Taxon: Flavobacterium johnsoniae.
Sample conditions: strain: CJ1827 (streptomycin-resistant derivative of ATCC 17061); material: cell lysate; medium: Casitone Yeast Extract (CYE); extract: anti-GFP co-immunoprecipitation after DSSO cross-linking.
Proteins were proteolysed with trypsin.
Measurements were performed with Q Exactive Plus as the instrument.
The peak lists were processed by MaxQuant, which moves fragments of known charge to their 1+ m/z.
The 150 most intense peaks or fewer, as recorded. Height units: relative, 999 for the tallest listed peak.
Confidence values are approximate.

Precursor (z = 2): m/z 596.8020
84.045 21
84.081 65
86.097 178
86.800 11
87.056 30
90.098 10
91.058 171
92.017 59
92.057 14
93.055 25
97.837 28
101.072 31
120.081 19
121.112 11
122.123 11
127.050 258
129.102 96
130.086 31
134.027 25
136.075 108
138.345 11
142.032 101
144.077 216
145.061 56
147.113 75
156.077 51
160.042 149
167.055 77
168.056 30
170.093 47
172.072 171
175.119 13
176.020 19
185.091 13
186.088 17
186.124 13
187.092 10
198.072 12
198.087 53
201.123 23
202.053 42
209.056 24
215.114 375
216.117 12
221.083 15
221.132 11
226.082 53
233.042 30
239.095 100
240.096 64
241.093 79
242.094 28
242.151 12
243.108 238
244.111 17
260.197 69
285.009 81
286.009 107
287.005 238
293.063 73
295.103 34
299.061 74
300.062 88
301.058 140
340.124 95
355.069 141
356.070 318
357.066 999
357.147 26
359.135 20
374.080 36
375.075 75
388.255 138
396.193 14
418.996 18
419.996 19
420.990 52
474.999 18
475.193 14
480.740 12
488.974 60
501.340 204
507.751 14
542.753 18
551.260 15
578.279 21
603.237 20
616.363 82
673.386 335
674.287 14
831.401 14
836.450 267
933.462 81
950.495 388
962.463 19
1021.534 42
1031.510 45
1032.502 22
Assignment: [Carbamidomethyl]-NANYGDLGALK
Reliability: 0.85
Other possibilities: none found
Theoretical neutral mass: 1191.5884 Da; Bond coverage: 9 of 10; Observed mass: 1191.589 Da
Ion assignments:
84.08 imm(K-NH3)
86.10 imm(L/I)
87.06 imm(N)
129.10 y1-H2O
130.09 y1-NH3
136.08 imm(Y)
144.08 a1
147.11 y1
172.07 b1
215.11 a2
216.12 a2 isotope
226.08 b2-NH3
242.15 internal LGA
243.11 b2
244.11 b2 isotope
260.20 y2
340.12 b3-NH3
357.15 b3
388.26 y4
501.34 y5
616.36 y6
673.39 y7
836.45 y8
933.46 y9-NH3
950.50 y9
1021.53 y10